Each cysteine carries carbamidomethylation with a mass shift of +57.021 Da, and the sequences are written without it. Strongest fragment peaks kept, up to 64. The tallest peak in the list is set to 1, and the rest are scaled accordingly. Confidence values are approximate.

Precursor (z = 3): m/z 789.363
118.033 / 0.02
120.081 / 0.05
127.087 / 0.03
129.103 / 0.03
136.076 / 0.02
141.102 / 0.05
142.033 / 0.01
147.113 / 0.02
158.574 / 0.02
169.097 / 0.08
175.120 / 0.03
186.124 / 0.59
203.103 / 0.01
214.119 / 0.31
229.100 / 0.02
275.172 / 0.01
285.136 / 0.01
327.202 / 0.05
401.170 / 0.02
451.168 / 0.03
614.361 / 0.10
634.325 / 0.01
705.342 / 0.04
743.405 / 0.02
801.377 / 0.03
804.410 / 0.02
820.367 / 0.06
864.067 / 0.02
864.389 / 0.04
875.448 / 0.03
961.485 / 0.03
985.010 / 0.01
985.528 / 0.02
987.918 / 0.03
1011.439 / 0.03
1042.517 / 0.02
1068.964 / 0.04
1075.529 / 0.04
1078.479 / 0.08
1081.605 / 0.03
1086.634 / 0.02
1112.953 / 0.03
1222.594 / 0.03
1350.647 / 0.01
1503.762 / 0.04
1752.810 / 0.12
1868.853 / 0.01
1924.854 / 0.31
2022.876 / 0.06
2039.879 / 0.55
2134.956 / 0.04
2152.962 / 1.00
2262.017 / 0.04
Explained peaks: 147.113 -> y1 +K, 275.172 -> y2 +Q, 614.361 -> y5 +PNK, 743.405 -> y6 +E, 961.485 -> y8 +SM, 1075.529 -> y9 +N, 1222.594 -> y10 +F, 1350.647 -> y11 +Q, 820.367 -> y13++ +CE, 1752.810 -> y14 +L, 1924.854 -> y16 +GD, 2039.879 -> y17 +D, 2152.962 -> y18 +I, 214.119 -> b2 +NV, 327.202 -> b3 +I, 129.103 -> y1-H2O, 2022.876 -> y17-NH3, 1011.439 -> y17-H2O++, 2134.956 -> y18-H2O, 186.124 -> a2, 120.081 -> imm(F)
Putative IDs:
#1 NVIDGDLCEQFNSMEPNKQK, almost certain
Elemental formula: C98H156N28O36S2
Source protein: Splicing factor 3B subunit 3 (SF3B3, Q15393)
Location: 1172-1191
Taxon: Homo sapiens
Precursor neutral mass: 2365.067 Da
Residues whose order the peaks leave open: N1-V2, G5-D6, C8-E9, S13-M14, P16-K18

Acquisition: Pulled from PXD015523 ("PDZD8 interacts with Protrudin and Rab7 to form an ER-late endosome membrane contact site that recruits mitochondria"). Organism(s): Homo sapiens. Sample details: strain: HCT116; material: cells; treatment: DSP crosslinking; extract: immunoprecipitation, on-bead tryptic digest. The digestion used trypsin. The experiment used Q Exactive Plus as its mass spectrometer. Fragments with a clear isotope pattern were recalculated as singly charged ions.